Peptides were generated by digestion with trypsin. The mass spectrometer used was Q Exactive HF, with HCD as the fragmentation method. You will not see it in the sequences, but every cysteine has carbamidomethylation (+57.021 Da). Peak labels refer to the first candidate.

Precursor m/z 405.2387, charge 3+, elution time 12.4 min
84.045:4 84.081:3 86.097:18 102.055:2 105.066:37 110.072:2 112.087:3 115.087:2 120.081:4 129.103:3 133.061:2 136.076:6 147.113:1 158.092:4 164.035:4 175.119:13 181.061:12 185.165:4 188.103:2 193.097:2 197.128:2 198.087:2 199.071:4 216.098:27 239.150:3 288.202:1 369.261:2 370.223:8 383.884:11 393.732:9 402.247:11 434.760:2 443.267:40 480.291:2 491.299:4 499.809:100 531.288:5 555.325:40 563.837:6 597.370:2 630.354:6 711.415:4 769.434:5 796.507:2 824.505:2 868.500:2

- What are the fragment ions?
  499.809: y9 2+
443.267: y8 2+
555.325: y10-NH3 2+
216.098: b2
86.097: immonium L/I
175.119: y1
402.247: y4
393.732: y7 2+
630.354: y6
563.837: y10 2+
531.288: y5
769.434: y7-NH3
199.071: b2-NH3
158.092: y1-NH3
491.299: y9-NH3 2+
84.045: immonium E-H2O
112.087: immonium R-NH3
369.261: IVR internal
188.103: a2
198.087: b2-H2O
102.055: immonium E
868.500: y8-NH3
288.202: y2

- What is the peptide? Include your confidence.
  SQIVRVEGGLR
Confidence: secure
Not ruled out: none found

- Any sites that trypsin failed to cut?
  Missed cleavages: 1; C-terminal to R5.